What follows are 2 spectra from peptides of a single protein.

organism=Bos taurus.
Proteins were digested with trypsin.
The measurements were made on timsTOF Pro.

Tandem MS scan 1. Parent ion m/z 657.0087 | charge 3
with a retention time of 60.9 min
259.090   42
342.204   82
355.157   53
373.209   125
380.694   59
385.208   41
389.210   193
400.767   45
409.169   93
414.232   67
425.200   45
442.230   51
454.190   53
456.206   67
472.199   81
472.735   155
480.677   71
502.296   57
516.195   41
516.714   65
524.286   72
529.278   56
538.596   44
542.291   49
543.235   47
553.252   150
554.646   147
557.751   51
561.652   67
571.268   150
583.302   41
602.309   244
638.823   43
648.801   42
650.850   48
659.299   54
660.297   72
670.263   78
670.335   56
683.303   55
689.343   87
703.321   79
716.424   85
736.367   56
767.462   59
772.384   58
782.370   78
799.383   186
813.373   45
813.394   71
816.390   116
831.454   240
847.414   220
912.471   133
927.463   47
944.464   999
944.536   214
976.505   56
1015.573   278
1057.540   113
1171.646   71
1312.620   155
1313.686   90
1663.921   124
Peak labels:
944.464 → y9
602.309 → y5
847.414 → y8
799.383 → b7
472.735 → y9++
553.252 → b5-H2O
571.268 → b5
912.471 → b8
373.209 → y3-NH3
1057.540 → y10
689.343 → y6
472.199 → b4
456.206 → int. PDDK
380.694 → y7++
529.278 → y10++
670.335 → b6
454.190 → b4-H2O
442.230 → int. EVNV
259.090 → b2
Match: EEVNVVEILPSASPDDKK (99%)

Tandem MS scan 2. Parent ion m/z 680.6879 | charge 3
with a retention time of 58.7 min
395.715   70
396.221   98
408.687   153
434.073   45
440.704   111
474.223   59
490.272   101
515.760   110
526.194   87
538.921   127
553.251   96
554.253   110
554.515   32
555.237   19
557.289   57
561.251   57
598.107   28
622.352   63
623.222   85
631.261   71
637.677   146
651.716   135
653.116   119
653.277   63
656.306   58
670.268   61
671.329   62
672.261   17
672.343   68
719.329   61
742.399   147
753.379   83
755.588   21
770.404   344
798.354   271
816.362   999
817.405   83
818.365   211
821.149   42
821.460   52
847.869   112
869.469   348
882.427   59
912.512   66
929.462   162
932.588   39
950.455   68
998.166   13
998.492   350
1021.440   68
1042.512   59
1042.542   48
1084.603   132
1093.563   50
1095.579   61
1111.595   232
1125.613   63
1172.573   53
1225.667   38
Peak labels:
816.362 → y8
869.469 → b8
770.404 → b7
798.354 → y8-H2O
1111.595 → b10
929.462 → y9
408.687 → y8++
742.399 → y14++
753.379 → b7-NH3
671.329 → b6
719.329 → y7
474.223 → y4
557.289 → b5
561.251 → y5
1042.542 → y10
555.237 → int. PSASPD
Match: AKEEVNVVEILPSASPDDK (99%)

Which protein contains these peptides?
Nucleoplasmin-2 (NPM2, D2DSG3).

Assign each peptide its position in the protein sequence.
AKEEVNVVEILPSASPDDK (55-73), EEVNVVEILPSASPDDKK (57-74).

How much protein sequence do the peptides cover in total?
20 of 200 residues (10%).